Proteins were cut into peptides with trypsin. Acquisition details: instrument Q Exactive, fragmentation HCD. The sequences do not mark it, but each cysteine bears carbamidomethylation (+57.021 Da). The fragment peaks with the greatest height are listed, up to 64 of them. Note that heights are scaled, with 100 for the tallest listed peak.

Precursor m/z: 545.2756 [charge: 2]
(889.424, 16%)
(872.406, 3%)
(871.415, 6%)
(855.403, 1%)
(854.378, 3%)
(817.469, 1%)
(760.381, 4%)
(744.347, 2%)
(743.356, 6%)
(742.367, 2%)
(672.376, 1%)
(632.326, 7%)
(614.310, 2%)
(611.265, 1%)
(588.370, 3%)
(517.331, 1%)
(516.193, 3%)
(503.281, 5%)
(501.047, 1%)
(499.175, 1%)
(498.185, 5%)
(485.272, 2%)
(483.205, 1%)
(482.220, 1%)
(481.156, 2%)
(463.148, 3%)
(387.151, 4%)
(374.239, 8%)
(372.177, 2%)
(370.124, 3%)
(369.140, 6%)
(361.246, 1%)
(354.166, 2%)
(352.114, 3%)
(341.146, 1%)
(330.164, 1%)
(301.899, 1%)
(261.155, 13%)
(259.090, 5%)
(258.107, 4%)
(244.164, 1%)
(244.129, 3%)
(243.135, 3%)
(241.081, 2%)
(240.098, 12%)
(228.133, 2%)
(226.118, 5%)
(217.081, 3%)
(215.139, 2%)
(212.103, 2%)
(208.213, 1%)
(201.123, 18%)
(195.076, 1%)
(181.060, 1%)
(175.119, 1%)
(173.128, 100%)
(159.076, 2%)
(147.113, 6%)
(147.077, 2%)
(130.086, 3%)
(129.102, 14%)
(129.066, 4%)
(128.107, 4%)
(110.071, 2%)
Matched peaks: {"147.11": "y1+", "261.16": "y2+", "374.24": "y3+", "503.28": "y4+", "632.33": "y5+", "760.38": "y6+", "889.42": "y7+", "201.12": "b2+", "330.16": "b3+", "129.10": "y1-H2O+", "130.09": "y1-NH3+", "244.13": "y2-NH3+", "485.27": "y4-H2O+", "614.31": "y5-H2O+", "742.37": "y6-H2O+", "743.36": "y6-NH3+", "372.18": "y6-NH3++", "871.42": "y7-H2O+", "872.41": "y7-NH3+", "173.13": "a2+", "215.14": "internal IE-CO", "228.13": "internal LN", "240.10": "internal EQ-H2O", "241.08": "internal EE-H2O", "243.14": "internal IE", "258.11": "internal EQ", "259.09": "internal EE", "369.14": "internal EQE-H2O", "387.15": "internal EQE", "516.19": "internal EQEE"}
Plausible peptides:
- SIEQEELNK (secure, 99%)
Modifications: none | Intensity explained: 80% | Backbone bonds with an ion: 7 of 8 | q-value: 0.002 | Cleavage: one end was not made by the enzyme | Order not fixed by the main ion series: S1-I2